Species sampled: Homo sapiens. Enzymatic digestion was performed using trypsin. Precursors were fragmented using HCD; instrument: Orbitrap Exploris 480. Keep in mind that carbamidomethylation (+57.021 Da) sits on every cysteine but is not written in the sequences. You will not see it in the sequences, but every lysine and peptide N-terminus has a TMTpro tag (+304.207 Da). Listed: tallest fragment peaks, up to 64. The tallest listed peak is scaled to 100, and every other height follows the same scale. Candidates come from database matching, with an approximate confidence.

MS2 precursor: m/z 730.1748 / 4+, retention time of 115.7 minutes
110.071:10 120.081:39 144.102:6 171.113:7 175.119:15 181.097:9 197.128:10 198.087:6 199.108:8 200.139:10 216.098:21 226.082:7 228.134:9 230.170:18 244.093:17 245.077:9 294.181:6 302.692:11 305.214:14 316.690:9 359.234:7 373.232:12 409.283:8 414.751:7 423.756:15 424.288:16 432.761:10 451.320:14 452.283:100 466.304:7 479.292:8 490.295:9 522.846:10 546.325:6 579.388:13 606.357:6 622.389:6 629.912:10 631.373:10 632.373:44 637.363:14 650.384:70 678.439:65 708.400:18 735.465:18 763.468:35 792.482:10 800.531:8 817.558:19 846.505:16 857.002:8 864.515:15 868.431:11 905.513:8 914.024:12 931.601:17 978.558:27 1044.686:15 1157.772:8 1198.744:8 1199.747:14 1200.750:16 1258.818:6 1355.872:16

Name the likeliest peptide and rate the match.
FPTLTNINENNPTLLNPIKR
Confidence: almost certain, 99%

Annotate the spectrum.
452.28 → b1
650.38 → b3
678.44 → y9++
632.37 → b3-H2O
120.08 → imm(F)
763.47 → b4
978.56 → b6
216.10 → internal TN
817.56 → y4
735.47 → y10++
244.09 → internal NE
931.60 → y5
846.51 → b5-H2O
424.29 → a1
1355.87 → y9
1044.69 → y6
864.52 → b5
175.12 → y1
305.21 → intact tag
579.39 → y7++
914.02 → y13++
200.14 → internal NI-CO
792.48 → y11++
522.85 → y6++
629.91 → y8++
228.13 → internal NI
181.10 → internal PT-H2O
199.11 → internal PT
800.53 → y4-NH3
1157.77 → y7
905.51 → y13-NH3++
409.28 → y4++
857.00 → y12++
226.08 → internal NE-H2O
466.30 → y5++
171.11 → internal PT-CO
1258.82 → y8
198.09 → internal TN-H2O
622.39 → a3

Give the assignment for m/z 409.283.
The ion y4++ accounts for m/z 409.283: the last 4 residues (PIKR), charge 2+.